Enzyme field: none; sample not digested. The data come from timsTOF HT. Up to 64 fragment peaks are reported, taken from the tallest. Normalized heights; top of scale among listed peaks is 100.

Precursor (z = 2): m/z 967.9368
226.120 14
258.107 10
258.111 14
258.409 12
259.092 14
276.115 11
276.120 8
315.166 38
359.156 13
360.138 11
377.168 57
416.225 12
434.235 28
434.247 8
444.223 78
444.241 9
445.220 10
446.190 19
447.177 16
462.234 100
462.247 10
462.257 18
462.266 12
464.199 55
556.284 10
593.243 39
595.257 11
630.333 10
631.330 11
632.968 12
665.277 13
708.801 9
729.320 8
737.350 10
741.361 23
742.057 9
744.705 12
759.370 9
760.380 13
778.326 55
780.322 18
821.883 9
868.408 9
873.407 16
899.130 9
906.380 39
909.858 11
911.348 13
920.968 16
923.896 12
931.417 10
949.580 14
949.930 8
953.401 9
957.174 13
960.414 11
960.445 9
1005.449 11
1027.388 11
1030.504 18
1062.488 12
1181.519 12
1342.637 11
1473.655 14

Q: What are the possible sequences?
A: GSVAFPAENGVQNAESTQE - 0.99

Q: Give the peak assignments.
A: 276.120 -> y2; 377.168 -> y3; 464.199 -> y4; 593.243 -> y5; 778.326 -> y7; 906.380 -> y8; 1005.449 -> y9; 1062.488 -> y10; 1473.655 -> y14; 315.166 -> b4; 462.234 -> b5; 630.333 -> b7; 759.370 -> b8; 873.407 -> b9; 1342.637 -> b14; 258.107 -> y2-H2O; 259.092 -> y2-NH3; 359.156 -> y3-H2O; 360.138 -> y3-NH3; 446.190 -> y4-H2O; 447.177 -> y4-NH3; 226.120 -> b3-H2O; 444.223 -> b5-H2O; 741.361 -> b8-H2O

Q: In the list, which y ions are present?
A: y2, y3, y4, y5, y7, y8, y9, y10 and y14.

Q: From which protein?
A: Pro-MCH (Pmch, P56942), residues 110 to 128.

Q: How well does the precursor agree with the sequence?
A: Computed m/z 967.9400, giving -3.3 ppm error.